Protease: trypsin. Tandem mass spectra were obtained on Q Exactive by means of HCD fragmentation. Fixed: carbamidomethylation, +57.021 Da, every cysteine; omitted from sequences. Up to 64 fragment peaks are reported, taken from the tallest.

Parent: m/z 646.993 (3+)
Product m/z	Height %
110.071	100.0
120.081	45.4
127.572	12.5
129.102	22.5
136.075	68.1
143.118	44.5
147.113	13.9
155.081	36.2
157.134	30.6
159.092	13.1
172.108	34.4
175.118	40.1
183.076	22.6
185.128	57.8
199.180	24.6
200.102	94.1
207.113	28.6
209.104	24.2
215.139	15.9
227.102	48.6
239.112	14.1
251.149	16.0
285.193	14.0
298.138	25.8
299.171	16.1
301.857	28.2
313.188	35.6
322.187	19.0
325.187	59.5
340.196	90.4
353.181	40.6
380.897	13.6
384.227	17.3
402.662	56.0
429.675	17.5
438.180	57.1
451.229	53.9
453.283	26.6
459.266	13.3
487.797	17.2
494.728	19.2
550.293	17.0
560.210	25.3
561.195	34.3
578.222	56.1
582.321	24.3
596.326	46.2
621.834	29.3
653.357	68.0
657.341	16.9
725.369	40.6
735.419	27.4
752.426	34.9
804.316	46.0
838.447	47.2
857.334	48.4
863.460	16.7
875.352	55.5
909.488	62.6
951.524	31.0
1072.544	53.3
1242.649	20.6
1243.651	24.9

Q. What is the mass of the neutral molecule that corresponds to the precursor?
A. 1937.957 Da, from (m/z − 1.00728) × 3.

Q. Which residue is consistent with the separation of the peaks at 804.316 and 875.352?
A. The residue mass of alanine (A) is 71.037, which matches the gap of 71.036.

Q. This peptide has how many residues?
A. 18 amino acid residues.

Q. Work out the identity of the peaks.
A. 110.071 [H immonium], 185.128 [y2-18], 298.138 [PEA internal], 299.171 [AQV internal], 313.188 [LAQ internal], 322.187 [y3-18], 340.196 [y3], 451.229 [AELH internal], 453.283 [y4], 560.210 [b5-18], 561.195 [b5-17], 578.222 [b5], 582.321 [y5], 653.357 [y6], 752.426 [y7], 804.316 [b7], 857.334 [b8-18], 863.460 [y8-17], 875.352 [b8], 951.524 [y9]

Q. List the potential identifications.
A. QM[Oxidation]SNTPEALAQVAELHAL
Confidence: 0.99

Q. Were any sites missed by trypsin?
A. No missed cleavages.

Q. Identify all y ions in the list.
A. y3, y4, y5, y6, y7 and y9.